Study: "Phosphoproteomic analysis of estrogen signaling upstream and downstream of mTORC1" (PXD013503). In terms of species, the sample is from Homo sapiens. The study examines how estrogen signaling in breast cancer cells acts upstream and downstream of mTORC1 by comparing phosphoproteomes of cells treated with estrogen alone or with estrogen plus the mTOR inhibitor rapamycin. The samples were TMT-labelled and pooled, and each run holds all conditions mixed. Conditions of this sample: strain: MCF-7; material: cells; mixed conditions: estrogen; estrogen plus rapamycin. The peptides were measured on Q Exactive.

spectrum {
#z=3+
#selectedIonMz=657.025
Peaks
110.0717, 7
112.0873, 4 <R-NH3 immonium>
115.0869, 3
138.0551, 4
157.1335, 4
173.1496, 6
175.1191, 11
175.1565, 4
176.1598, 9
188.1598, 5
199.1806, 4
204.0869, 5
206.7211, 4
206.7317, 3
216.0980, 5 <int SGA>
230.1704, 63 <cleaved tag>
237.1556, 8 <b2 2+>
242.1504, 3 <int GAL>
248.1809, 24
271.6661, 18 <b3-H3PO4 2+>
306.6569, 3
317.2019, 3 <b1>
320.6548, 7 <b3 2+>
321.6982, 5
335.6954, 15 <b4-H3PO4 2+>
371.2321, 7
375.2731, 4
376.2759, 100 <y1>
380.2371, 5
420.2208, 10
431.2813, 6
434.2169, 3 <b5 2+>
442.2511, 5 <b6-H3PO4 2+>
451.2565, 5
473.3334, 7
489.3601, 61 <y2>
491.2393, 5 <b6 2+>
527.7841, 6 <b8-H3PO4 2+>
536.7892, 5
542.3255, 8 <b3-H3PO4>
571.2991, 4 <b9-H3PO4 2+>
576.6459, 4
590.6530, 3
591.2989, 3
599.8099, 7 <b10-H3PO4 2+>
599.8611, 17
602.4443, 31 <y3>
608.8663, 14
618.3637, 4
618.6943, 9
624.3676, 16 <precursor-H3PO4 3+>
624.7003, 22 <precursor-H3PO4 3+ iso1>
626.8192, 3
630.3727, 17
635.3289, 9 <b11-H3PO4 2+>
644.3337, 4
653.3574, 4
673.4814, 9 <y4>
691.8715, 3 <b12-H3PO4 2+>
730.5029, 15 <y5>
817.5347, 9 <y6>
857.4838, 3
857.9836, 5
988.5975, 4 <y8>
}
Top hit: [TMT6plex]-SRS[Phospho]QVNGNSGALIK[TMT6plex]
Confidence in the match: very strong, 98%
Chemical formula: C74[13C]8H144N23[15N]2O28P | Calculated monoisotopic mass: 1968.0559 Da | Explained intensity: 65% | Cleavages seen: 11 of 13 | Species: Homo sapiens | Observed mass: 1968.053 Da | Stretches of unproven order: Q4-V5, G7-N8